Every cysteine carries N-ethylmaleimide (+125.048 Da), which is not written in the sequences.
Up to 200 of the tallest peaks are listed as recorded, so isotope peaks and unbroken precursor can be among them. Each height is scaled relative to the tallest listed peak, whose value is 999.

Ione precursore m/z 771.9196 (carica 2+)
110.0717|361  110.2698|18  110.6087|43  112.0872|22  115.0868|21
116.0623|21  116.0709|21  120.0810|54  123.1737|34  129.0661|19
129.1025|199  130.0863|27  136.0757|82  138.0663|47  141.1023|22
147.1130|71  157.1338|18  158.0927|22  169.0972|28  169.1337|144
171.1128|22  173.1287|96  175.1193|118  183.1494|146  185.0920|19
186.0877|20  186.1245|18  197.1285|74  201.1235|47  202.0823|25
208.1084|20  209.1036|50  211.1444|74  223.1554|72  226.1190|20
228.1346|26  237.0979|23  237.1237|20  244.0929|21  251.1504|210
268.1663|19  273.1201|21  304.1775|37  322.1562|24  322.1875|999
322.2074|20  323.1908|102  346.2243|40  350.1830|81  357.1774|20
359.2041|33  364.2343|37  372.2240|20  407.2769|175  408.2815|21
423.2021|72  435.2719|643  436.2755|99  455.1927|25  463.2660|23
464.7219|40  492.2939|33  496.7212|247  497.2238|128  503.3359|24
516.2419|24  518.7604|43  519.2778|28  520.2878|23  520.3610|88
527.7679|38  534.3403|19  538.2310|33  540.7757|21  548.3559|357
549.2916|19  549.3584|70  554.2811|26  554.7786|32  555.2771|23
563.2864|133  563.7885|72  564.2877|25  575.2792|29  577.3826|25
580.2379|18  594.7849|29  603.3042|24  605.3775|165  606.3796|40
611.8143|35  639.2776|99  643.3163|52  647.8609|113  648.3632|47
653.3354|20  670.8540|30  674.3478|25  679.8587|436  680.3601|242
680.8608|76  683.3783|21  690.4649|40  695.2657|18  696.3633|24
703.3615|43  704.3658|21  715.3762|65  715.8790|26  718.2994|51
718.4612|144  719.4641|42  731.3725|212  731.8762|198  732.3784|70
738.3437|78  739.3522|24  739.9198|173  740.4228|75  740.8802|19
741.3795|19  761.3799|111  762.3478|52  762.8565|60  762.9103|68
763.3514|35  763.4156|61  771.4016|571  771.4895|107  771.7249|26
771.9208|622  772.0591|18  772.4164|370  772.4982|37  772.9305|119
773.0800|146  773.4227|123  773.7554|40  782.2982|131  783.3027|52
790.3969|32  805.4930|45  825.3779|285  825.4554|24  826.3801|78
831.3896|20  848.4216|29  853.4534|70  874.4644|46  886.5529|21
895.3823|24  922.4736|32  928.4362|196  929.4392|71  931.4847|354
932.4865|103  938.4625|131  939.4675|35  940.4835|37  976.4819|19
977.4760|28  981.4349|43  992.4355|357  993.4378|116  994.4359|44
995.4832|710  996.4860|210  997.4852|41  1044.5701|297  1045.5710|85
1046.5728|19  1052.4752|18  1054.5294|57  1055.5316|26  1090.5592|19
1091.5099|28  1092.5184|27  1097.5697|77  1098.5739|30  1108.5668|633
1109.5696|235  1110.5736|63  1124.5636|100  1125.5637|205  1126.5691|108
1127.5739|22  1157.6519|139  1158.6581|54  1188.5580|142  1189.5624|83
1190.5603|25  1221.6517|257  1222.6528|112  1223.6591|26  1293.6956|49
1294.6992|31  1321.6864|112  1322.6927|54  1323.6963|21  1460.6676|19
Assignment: IAHLLGLSVTDM[Oxidation]TR
Match probability: 0.99
Precursor mass error: +0.7 ppm; Bonds covered: 12 of 13; Order not shown by the fragments: M12-T13
Interpreted peaks: 110.0717 -> imm(H) | 112.0872 -> imm(R-NH3) | 157.1338 -> a2 | 158.0927 -> y1-NH3 | 171.1128 -> internal LG | 175.1193 -> y1 | 209.1036 -> internal AH | 223.1554 -> internal HL-CO | 251.1504 -> internal HL | 304.1775 -> b3-H2O | 322.1875 -> b3 | 323.1908 -> b3 13C | 359.2041 -> y3-CH4SO | 364.2343 -> internal HLL | 407.2769 -> a4 | 408.2815 -> a4 13C | 423.2021 -> y3 | 435.2719 -> b4 | 436.2755 -> b4 13C | 520.3610 -> a5 | 538.2310 -> y4 | 548.3559 -> b5 | 549.3584 -> b5 13C | 575.2792 -> y5-CH4SO | 577.3826 -> a6 | 605.3775 -> b6 | 606.3796 -> b6 13C | 639.2776 -> y5 | 647.8609 -> y12-CH4SO++ | 648.3632 -> y12-CH4SO++ 13C | 670.8540 -> y12-H2O++ | 674.3478 -> y6-CH4SO | 679.8587 -> y12++ | 680.3601 -> y12++ 13C | 680.8608 -> y12++ 13C2 | 683.3783 -> y13-CH4SO++ | 690.4649 -> a7 | 715.3762 -> y13++ | 715.8790 -> y13++ 13C | 718.4612 -> b7 | 719.4641 -> b7 13C | 738.3437 -> y6 | 739.3522 -> y6 13C | 739.9198 -> parent-CH4SO++ | 740.4228 -> parent-CH4SO++ 13C | 761.3799 -> y7-CH4SO | 762.9103 -> parent-H2O++ | 763.4156 -> parent-H2O++ 13C | 771.9208 -> parent++ | 772.4164 -> parent++ 13C | 805.4930 -> b8 | 825.3779 -> y7 | 826.3801 -> y7 13C | 874.4644 -> y8-CH4SO | 886.5529 -> b9-H2O | 931.4847 -> y9-CH4SO | 932.4865 -> y9-CH4SO 13C | 938.4625 -> y8 | 939.4675 -> y8 13C | 977.4760 -> y9-H2O | 995.4832 -> y9 | 996.4860 -> y9 13C | 997.4852 -> y9 13C2 | 1044.5701 -> y10-CH4SO | 1045.5710 -> y10-CH4SO 13C | 1046.5728 -> y10-CH4SO 13C2 | 1090.5592 -> y10-H2O | 1108.5668 -> y10 | 1109.5696 -> y10 13C | 1110.5736 -> y10 13C2 | 1157.6519 -> y11-CH4SO | 1158.6581 -> y11-CH4SO 13C | 1221.6517 -> y11 | 1222.6528 -> y11 13C | 1223.6591 -> y11 13C2
Apparently also in the isolation window: SLNGRDPLSNAPVPISDEEM[Oxidation]R (3+, m/z 771.71): 201.1235 -> b2 | 322.1562 -> y2 | 580.2379 -> y4 | 643.3163 -> b6 | 695.2657 -> y5 | 782.2982 -> y6 | 853.4534 -> b8 | 895.3823 -> y7 | 940.4835 -> b9 | 992.4355 -> y8 | 1054.5294 -> b10 | 1091.5099 -> y9 | 1125.5637 -> b11 | 1188.5580 -> y10 | 1321.6864 -> b13 | 1460.6676 -> y13

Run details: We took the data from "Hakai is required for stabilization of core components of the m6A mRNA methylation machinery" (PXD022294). The biological source of the sample is Drosophila melanogaster. Conditions of this sample: strain: S2R+; material: cells; genotype: control knockdown (lacZ dsRNA). The proteins underwent trypsin digestion. Mass spectrometer: Q Exactive Plus. Fragmentation method: HCD.